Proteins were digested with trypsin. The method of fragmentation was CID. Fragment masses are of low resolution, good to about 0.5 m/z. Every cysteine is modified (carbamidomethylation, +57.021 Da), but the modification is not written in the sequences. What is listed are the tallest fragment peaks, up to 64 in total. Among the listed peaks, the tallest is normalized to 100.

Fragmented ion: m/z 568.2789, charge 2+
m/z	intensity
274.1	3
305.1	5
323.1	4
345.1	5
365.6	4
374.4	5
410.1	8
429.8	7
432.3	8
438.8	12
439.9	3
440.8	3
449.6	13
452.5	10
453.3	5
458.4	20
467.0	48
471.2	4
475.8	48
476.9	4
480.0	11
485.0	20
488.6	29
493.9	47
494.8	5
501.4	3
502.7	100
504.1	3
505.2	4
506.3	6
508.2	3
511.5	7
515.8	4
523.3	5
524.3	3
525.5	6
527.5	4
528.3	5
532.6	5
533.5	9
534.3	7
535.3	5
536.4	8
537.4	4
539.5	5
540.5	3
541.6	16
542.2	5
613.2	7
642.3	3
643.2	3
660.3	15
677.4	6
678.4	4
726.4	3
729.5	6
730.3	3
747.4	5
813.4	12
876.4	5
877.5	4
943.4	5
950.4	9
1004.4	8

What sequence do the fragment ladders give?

Precursor (2+) at m/z 568.2789: neutral mass 1134.543 Da.

In the y series, reading runs from the C-terminus and begins at water plus a proton (19.018):
y(n) 613.2: +594.2 = residues left unassigned
y(n) 726.4: +113.2 = L/I
y(n) 813.4: +87.0 = S
y(n) 950.4: +137.0 = H
Last y ion to whole peptide (MH+): 185.2 = a gap that may be A + N, or G + K/Q (this step gives no order)

b ions, from the N-terminus, starting at a proton (1.007):
b(n) 323.1: +322.1 = residues left unassigned
b(n) 410.1: +87.0 = S
b(n) 523.3: +113.2 = L/I
b(n) 660.3: +137.0 = H
b(n) 747.4: +87.1 = S
b(n) 876.4: +129.0 = E
b(n) 1004.4: +128.0 = a gap that may be K/Q, or A + G (this step gives no order)
Last b ion to whole peptide (MH+, less water): 113.1 = L/I

The steps fix (185.2 Da)HSLHSE(128.0 Da)L, where a mass stands for residues that they leave open. Read L as L or I.

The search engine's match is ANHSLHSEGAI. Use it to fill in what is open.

185.2: AN, 185.080 by calculation
128.0: GA, 128.059 by calculation
The whole peptide comes to 1134.542 Da, against 1134.543 measured.

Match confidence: firm, 99%
Fragment assignments:
613.2  y6
726.4  y7
813.4  y8
950.4  y9
475.8  y9 2+
323.1  b3
410.1  b4
523.3  b5
660.3  b6
747.4  b7
876.4  b8
438.8  b8 2+
1004.4  b10
502.7  b10 2+
305.1  b3-H2O
505.2  b5-H2O
642.3  b6-H2O
643.2  b6-NH3
493.9  b10-H2O 2+
467.0  b9 2+ or y9-H2O 2+
877.5  b8 M+1